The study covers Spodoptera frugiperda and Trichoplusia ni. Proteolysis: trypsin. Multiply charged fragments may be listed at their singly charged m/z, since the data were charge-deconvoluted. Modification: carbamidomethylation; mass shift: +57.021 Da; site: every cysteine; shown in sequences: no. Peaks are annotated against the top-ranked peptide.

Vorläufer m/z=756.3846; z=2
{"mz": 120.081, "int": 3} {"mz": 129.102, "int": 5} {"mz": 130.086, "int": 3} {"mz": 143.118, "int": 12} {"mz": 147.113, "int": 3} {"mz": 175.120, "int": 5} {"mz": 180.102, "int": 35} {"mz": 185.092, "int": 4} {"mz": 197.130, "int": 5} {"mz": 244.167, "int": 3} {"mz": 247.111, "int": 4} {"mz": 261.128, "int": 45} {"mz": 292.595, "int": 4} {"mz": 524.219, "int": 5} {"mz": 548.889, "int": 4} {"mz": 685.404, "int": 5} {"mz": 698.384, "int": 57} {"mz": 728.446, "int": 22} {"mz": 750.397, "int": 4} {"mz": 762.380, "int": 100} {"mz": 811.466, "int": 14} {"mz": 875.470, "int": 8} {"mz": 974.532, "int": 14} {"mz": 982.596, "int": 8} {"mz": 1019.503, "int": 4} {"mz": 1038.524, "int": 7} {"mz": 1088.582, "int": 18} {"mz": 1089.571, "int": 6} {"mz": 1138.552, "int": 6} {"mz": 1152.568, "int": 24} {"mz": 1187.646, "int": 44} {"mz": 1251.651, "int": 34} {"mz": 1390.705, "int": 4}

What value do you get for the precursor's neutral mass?
1510.755 Da, from (m/z − 1.00728) × 2.

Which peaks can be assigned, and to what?
- 175.120: y1 +R
- 762.380: y6
- 875.470: y7 +I
- 1038.524: y8 +Y
- 1152.568: y9 +N
- 1251.651: y10 +V
- 261.128: b2 +LM[+15.9949]
- 750.397: b6
- 1089.571: b9 +PEL
- 698.384: y6-CH4SO
- 811.466: y7-CH4SO
- 974.532: y8-CH4SO
- 1088.582: y9-CH4SO
- 1187.646: y10-CH4SO
- 197.130: b2-CH4SO
- 247.111: int M[+15.9949]V
- 524.219: int M[+15.9949]VNY

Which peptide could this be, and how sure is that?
{"LM[+15.9949]VNYIPELM[+15.9949]TR": "99%"}

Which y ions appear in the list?
y1, y6, y7, y8, y9 and y10.

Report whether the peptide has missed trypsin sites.
No.